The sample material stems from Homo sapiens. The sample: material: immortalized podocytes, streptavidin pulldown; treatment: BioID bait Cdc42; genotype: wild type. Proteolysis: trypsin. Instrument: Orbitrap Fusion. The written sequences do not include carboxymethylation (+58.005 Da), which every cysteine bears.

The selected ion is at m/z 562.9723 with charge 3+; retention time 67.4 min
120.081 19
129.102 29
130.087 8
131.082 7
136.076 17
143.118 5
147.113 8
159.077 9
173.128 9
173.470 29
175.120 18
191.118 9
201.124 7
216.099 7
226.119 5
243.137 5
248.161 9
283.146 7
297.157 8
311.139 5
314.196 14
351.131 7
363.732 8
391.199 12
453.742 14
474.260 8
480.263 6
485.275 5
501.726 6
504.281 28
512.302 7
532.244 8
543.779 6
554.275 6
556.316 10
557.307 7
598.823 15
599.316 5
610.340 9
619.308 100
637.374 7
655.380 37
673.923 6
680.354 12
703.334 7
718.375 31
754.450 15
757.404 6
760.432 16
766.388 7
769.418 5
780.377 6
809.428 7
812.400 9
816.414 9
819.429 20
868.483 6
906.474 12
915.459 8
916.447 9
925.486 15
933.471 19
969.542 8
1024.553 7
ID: no peptide assigned
Observed mass: 1685.895 Da